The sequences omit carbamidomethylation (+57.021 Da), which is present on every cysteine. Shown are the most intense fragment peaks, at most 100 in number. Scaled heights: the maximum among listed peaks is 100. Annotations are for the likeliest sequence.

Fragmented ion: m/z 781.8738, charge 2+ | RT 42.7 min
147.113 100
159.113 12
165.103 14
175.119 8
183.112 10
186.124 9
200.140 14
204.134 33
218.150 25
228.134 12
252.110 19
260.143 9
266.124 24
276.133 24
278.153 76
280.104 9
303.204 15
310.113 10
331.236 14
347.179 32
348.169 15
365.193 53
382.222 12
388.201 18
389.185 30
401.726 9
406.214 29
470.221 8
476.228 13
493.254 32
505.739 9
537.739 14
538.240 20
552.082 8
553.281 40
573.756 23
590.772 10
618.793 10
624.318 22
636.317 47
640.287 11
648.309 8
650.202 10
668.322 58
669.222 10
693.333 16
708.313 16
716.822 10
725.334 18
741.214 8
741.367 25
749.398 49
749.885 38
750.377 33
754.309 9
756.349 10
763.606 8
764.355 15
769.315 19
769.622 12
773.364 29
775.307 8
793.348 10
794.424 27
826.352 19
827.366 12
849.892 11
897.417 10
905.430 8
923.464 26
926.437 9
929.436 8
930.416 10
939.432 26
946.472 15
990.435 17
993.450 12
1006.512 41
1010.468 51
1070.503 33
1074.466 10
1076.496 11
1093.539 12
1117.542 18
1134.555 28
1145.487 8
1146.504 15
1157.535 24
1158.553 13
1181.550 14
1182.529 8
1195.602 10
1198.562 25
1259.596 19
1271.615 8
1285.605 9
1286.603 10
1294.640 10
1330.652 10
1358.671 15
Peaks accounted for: 147.113 [y1], 278.153 [y2], 406.214 [y3], 553.281 [y4], 624.318 [y5], 794.424 [y7], 923.464 [y8], 1070.503 [y9], 1198.562 [y10], 725.334 [y12(2+)], 228.134 [b2], 365.193 [b3], 493.254 [b4], 640.287 [b5], 826.352 [b7], 939.432 [b8], 470.221 [b8(2+)], 1010.468 [b9], 505.739 [b9(2+)], 1157.535 [b10], 1285.605 [b11], 260.143 [y2-18], 388.201 [y3-18], 389.185 [y3-17], 1134.555 [y10-64], 1271.615 [y11-64], 693.333 [y12-64(2+)], 716.822 [y12-17(2+)], 347.179 [b3-18], 348.169 [b3-17], 476.228 [b4-17], 946.472 [b9-64], 993.450 [b9-17], 1093.539 [b10-64], 200.140 [a2], 773.364 [precursor-17(2+)], 252.110 [NH internal], 266.124 [HQ internal], 276.133 [FQ internal], 1286.603 [b11+i]
Rank 1: LNHQM(ox)EGLAFQMK [99%]
Chemical formula: C67H107N19O20S2
Calculated monoisotopic mass: 1561.7381 Da
Error: -3.2 ppm
Matched intensity: 51%
Bonds covered: 12 of 12
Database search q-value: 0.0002
Protein match: Apolipoprotein A-IV (Apoa4, P06728)
Protein positions: 234-246
Species: Mus musculus
Measured neutral mass: 1561.733 Da
Residues whose order the peaks leave open: none

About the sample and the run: Sample species: Mus musculus. Sample conditions: genotype: wild type; material: platelet releasate; treatment: thrombin 0.5 U/ml; time: 5 min; sex: male. The digestion used trypsin. For these measurements the instrument was Q Exactive HF and fragmentation was done by HCD.